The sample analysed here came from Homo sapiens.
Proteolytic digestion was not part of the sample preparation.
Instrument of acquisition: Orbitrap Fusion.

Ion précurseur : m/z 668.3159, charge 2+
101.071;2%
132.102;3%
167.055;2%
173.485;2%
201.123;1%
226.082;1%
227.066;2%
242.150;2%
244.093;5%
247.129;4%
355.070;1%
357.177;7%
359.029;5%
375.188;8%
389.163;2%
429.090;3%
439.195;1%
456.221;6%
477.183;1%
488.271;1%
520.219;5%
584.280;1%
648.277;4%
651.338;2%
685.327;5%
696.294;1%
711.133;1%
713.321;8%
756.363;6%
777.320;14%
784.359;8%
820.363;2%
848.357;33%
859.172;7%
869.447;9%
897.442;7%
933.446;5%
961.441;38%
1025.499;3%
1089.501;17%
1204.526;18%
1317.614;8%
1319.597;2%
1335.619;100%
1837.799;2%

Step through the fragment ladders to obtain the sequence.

Neutral mass 1334.617 Da (precursor m/z 668.3159, 2+).

Reading the y ions from the C-terminus, with water plus a proton (19.018) as the start:
y1 132.102: +113.084 = L/I
y2 247.129: +115.027 = D
y3 375.188: +128.059 = Q
y4 488.271: +113.083 = L/I
Between the last y ion and the whole peptide (MH+): 847.35 = a gap, left open

b series read N-terminus first; origin at a proton (1.007):
b(n) 520.219: +519.212 = a gap, left open
b(n) 648.277: +128.058 = Q
b(n) 777.320: +129.043 = E
b(n) 848.357: +71.037 = A
b(n) 961.441: +113.084 = L/I
b(n) 1089.501: +128.060 = Q
b(n) 1204.526: +115.025 = D
Beyond the last b ion, up to the whole peptide (MH+, less water): 113.09 = L/I

Result: (519.212 Da)QEALQDL, incomplete where a mass is shown. L is written for L/I.

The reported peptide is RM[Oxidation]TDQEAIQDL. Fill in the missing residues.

RM[Oxidation]TD weighs 519.211, for the gap of 519.212.
The peptide's calculated mass is 1334.614 Da.

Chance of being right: 99%
Assignments:
immonium Q: 101.071
y1: 132.102
int. IQ: 242.150
int. DQ: 244.093
y2: 247.129
y3-18: 357.177
y3: 375.188
b6^2: 389.163
b4-64: 456.221
y4: 488.271
b4: 520.219
b5-64: 584.280
b5: 648.277
b6-64: 713.321
b6: 777.320
b7-64: 784.359
a7: 820.363
b7: 848.357
b8-64: 897.442
a8: 933.446
b8: 961.441
b9-64: 1025.499
b9: 1089.501
b10: 1204.526
p: 1335.619